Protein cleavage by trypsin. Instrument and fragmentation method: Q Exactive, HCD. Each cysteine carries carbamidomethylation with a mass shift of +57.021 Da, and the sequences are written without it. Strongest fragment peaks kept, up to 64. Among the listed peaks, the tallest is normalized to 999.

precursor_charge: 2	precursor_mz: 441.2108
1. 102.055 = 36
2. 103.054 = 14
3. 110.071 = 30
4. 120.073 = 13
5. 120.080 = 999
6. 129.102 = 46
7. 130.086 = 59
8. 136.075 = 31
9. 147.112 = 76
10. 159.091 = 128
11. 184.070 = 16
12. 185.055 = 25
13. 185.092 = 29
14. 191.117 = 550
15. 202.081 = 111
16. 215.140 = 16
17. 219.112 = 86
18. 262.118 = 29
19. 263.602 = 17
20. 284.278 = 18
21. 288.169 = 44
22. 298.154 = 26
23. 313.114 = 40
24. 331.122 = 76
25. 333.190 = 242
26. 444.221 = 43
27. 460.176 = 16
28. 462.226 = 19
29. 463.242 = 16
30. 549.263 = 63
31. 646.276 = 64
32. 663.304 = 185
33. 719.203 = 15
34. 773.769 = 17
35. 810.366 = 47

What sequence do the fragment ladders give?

A neutral mass of 880.407 Da follows from the precursor at m/z 441.2108 with charge 2+.

y ladder from the C-terminus, baseline water + proton = 19.018:
y1 147.112: +128.094 = K
y2 333.190: +186.078 = W
y3 462.226: +129.036 = E
y4 549.263: +87.037 = S
y5 663.304: +114.041 = N
y6 810.366: +147.062 = F
Between the last y ion and the whole peptide (MH+): 71.05 = A

Result: AFNSEWK, 880.408 Da (calculated).

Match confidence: 0.99
Ion assignments: imm(E) at 102.06, imm(F) at 120.08, y1-H2O at 129.10, y1-NH3 at 130.09, y1 at 147.11, imm(W) at 159.09, int NS-H2O at 184.07, a2 at 191.12, int NS at 202.08, b2 at 219.11, int FN at 262.12, int NSE-H2O at 313.11, int NSE at 331.12, y2 at 333.19, y3-H2O at 444.22, y3 at 462.23, y4 at 549.26, y5-NH3 at 646.28, y5 at 663.30, y6 at 810.37